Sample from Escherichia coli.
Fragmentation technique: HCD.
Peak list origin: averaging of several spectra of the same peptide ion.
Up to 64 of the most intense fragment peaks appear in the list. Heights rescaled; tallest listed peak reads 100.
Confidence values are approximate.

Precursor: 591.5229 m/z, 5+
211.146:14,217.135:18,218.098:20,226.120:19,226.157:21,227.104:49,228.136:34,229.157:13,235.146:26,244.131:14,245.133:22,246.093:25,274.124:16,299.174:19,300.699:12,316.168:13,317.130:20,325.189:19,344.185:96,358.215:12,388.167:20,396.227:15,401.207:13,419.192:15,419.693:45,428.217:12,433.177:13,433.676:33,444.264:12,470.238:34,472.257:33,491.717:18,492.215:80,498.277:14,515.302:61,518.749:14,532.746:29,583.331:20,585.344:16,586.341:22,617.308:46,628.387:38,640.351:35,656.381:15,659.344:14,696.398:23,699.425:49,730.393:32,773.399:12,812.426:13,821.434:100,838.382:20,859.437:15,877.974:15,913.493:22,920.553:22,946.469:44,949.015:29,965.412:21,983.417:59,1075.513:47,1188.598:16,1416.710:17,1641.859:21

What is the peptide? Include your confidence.
AKAPFIALNMAAIPKDLIESELFGHEK
P(correct): 99%
Competing matches: none found

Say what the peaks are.
211.146 → int(IP)
217.135 → int(PF-CO)
218.098 → int(NM-CO)
226.157 → int(PK)
228.136 → int(LN)
244.131 → int(KD)
245.133 → int(PF)
246.093 → int(NM)
274.124 → int(MAA)
299.174 → int(ALN)
316.168 → int(APF)
317.130 → int(NMA)
358.215 → int(PFI)
388.167 → int(NMAA)
444.264 → int(KAPF)
470.238 → y_4
498.277 → b_5-NH3
515.302 → b_5
617.308 → y_5
628.387 → b_6
656.381 → int(PFIALN)
696.398 → b_14-H2O++
699.425 → b_7
730.393 → y_6
812.426 → y_14-H2O++
821.434 → y_14++
859.437 → y_7
877.974 → y_15++
913.493 → y_16++
946.469 → y_8
949.015 → y_17++
1075.513 → y_9
1188.598 → y_10
1416.710 → y_12
1641.859 → y_14

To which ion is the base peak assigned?
The peak at m/z 821.434 is assigned to y_14++, which represents the last 14 residues (PKDLIESELFGHEK), charge 2+.